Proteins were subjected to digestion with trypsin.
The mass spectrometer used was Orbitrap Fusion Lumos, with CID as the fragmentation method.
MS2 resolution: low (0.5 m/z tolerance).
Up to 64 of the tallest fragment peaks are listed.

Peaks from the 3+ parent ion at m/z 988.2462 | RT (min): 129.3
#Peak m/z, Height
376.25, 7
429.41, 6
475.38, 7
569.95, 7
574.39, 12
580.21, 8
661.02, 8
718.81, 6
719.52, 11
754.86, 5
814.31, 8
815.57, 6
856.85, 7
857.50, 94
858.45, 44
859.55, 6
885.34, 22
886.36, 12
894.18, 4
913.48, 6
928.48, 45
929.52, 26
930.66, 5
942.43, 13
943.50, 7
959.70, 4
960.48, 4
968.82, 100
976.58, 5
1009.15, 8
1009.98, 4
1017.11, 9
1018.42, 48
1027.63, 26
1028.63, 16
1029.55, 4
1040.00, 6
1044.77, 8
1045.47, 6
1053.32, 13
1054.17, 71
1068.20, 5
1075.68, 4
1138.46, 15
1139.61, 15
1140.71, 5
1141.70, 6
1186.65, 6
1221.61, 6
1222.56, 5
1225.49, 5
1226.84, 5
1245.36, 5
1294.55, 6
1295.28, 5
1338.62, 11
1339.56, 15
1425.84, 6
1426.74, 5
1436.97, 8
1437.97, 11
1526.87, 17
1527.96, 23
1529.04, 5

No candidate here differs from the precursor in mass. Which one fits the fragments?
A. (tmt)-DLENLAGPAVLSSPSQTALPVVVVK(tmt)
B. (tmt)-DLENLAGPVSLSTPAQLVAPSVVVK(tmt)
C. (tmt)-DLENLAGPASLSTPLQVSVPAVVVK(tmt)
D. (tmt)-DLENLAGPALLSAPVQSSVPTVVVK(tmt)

Option B, (tmt)-DLENLAGPVSLSTPAQLVAPSVVVK(tmt).

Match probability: 0.99
Peak labels:
376.25 → y1
429.41 → y6++
475.38 → y2
574.39 → y3
718.81 → y12++
754.86 → b13-H2O++
814.31 → b5
857.50 → y6
858.45 → y6 13C
885.34 → b6
886.36 → b6 13C
928.48 → y7
929.52 → y7 13C
942.43 → b7
943.50 → b7 13C
968.82 → b17++
1009.15 → b18-H2O++
1018.42 → b18++
1027.63 → y8
1028.63 → y8 13C
1044.77 → b19-H2O++
1053.32 → b19++
1138.46 → b9
1225.49 → b10
1338.62 → b11
1339.56 → y11
1425.84 → b12
1426.74 → b12 13C
1436.97 → y12
1526.87 → b13